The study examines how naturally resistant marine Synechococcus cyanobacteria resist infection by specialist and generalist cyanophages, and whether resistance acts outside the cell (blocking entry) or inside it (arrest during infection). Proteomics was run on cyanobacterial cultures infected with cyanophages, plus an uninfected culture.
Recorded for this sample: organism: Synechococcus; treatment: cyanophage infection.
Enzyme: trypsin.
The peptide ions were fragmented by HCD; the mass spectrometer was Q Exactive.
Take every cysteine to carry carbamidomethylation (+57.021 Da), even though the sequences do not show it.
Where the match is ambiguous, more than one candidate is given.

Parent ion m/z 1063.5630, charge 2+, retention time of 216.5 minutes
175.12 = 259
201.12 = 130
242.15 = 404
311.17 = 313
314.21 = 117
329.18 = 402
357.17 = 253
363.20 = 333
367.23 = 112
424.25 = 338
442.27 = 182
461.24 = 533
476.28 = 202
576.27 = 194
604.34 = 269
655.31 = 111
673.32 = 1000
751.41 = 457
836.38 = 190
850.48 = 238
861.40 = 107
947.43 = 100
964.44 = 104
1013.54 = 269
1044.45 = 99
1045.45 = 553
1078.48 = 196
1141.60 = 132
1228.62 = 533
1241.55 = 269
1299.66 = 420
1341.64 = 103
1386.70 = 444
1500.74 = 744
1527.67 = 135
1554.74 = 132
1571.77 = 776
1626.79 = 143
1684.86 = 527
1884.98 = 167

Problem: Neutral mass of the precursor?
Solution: By the relation M = (m/z − 1.00728) × 2, M is 2125.111 Da.

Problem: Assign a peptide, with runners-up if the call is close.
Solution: LQSILANSASQYVFQLSTR
Estimated probability: 0.99
Close rivals: n/a

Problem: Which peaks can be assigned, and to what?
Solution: y14 1571.77 | y13 1500.74 | y10 1228.62 | y15 1684.86 | y6 751.41 | y12 1386.70 | y11 1299.66 | b2 242.15 | b3 329.18 | b4-H2O 424.25 | y3 363.20 | b3-H2O 311.17 | y5 604.34 | y8 1013.54 | y1 175.12 | y7 850.48 | y4 476.28 | b4 442.27 | y17 1884.98 | y14-NH3 1554.74 | y9 1141.60 | int. SI 201.12 | int. SIL 314.21

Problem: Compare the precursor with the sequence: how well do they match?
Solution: Expected m/z 1063.5657; deviation -2.5 ppm.

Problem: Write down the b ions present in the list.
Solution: b2, b3 and b4.

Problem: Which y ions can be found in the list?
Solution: y1, y3, y4, y5, y6, y7, y8, y9, y10, y11, y12, y13, y14, y15 and y17.